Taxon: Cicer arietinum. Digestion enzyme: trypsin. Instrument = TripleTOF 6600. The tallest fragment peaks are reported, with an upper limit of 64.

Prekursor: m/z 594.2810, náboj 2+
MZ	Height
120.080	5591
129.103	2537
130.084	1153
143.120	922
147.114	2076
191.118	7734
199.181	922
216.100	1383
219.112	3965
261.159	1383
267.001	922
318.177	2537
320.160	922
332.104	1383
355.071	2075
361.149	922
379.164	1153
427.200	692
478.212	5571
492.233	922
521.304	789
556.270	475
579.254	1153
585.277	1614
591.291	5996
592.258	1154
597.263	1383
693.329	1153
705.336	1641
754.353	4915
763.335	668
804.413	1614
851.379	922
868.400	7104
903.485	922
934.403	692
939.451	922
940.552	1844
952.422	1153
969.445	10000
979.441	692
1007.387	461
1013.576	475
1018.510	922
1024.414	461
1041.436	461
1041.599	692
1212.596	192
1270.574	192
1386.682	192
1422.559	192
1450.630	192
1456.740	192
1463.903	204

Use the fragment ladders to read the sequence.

Precursor record: m/z 594.2810 | charge 2+ | neutral mass 1186.547 Da.

y ladder as read from the C-terminus, with water plus a proton (19.018) as the base:
y1 147.114: +128.096 = K
y2 261.159: +114.045 = N
y3 318.177: +57.018 = G
y4 478.212: +160.035 = C(+57.02)
y5 591.291: +113.079 = L/I
y6 754.353: +163.062 = Y
y7 868.400: +114.047 = N
y8 969.445: +101.045 = T
Whole peptide (MH+) minus the last y ion: 218.11 = a gap (could be A + F, in either order)

Starting from a proton (1.007), the b series reads from the N-terminus:
b2 219.112: +218.105 = a gap (could be A + F, in either order)
b3 320.160: +101.048 = T
b5 597.263: +277.103 = a gap (could be N + Y, in either order)
b ion 1041.436: +444.173 = an unassigned stretch
From the last b ion to the whole peptide (MH+, less water): 128.11 = K

Sequence with mass gaps: <gap 218.105>TNYLC[Carbamidomethyl]GNK. L is written for L/I.

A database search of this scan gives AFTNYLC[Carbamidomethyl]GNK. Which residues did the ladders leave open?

AF accounts for the 218.105 gap (calc. 218.106).
Peptide mass: 1186.544 Da (calculated).

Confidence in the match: firm
Ion assignments: 120.080 (immonium F), 129.103 (y1-H2O), 147.114 (y1), 191.118 (a2), 216.100 (internal TN), 219.112 (b2), 261.159 (y2), 318.177 (y3), 320.160 (b3), 332.104 (internal C[Carbamidomethyl]GN), 478.212 (y4), 579.254 (b5-H2O), 585.277 (prec-H2O^2+), 591.291 (y5), 597.263 (b5), 693.329 (b6-NH3), 754.353 (y6), 851.379 (y7-NH3), 868.400 (y7), 952.422 (y8-NH3), 969.445 (y8), 1024.414 (b9-NH3), 1041.436 (b9)
Probable co-eluting peptide: GIDVVLNDESK (2+, m/z 594.81): 592.258 (y5), 705.336 (y6), 804.413 (y7), 1018.510 (y9)